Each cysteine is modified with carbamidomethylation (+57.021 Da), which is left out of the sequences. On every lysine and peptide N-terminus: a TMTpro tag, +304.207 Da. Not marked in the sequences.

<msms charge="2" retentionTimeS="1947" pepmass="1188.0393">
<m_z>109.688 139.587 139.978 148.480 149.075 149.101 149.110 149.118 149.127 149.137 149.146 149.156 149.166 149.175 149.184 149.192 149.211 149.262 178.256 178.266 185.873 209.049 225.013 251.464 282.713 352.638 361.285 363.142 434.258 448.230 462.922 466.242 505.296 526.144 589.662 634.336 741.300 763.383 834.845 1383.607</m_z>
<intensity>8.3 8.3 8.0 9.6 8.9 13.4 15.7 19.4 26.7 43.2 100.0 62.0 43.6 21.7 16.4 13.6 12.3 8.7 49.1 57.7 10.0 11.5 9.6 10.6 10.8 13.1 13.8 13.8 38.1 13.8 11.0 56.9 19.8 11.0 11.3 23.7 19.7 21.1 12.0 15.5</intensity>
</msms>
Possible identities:
1. EAEETQNSLQAECDQYR (90%)
Mods: only the fixed ones
Molecular formula: C90[13C]7H152N26[15N]2O39S
Theoretical neutral mass: 2374.0668 Da
Precursor error: -1.1 ppm
Cleavages seen: 7 of 16
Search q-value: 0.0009
Source protein: Ribosome-binding protein 1 (Rrbp1, Q99PL5)
Residues: 1315-1331
Taxon: Mus musculus
Residues the ladder does not order: T5-Q6, N7-E12, C13-D14, Q15-R17
Fragment assignments:
434.258 b1
448.230 y3-H2O
466.242 y3
505.296 b2
634.336 b3
741.300 y5
763.383 b4
1383.607 y11

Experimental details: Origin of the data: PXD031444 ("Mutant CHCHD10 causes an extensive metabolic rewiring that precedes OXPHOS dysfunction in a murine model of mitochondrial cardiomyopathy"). The sample analysed here came from Mus musculus. The sample: material: heart. The proteins underwent trypsin digestion. Mass spectrometer Orbitrap Fusion Lumos, fragmentation HCD.